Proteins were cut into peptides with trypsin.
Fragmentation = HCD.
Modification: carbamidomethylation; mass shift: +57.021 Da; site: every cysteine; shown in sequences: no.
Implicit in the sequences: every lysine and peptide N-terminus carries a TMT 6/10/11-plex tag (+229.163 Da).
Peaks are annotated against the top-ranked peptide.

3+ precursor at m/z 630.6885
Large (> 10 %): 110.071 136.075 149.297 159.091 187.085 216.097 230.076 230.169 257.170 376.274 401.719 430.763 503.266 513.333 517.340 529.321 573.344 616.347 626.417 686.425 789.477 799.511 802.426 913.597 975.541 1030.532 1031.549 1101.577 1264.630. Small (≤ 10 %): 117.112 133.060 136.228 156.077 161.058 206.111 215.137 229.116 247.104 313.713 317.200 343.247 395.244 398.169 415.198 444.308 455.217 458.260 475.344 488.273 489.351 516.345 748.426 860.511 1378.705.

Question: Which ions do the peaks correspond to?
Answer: [(110.071, "imm H"), (136.075, "imm Y"), (159.091, "imm W"), (229.116, "int LD"), (230.169, "intact tag"), (257.170, "y2++"), (313.713, "y3++"), (317.200, "b1+"), (376.274, "y1+"), (395.244, "y4++"), (415.198, "int WLD"), (430.763, "y5++"), (488.273, "y6++"), (503.266, "b3+"), (513.333, "y2+"), (616.347, "b4+"), (626.417, "y3+"), (789.477, "y4+"), (802.426, "b5+"), (860.511, "y5+"), (975.541, "y6+"), (1030.532, "b7+"), (1101.577, "b8+"), (1264.630, "b9+")]

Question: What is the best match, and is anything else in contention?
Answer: SGELWLDAYLHK
Confidence in the match: 99%

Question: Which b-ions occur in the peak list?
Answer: b1, b3, b4, b5, b7, b8 and b9.

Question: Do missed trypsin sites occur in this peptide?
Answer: No missed sites.

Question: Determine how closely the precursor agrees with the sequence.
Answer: Compared with the calculated m/z (630.6890), the error amounts to -0.9 ppm.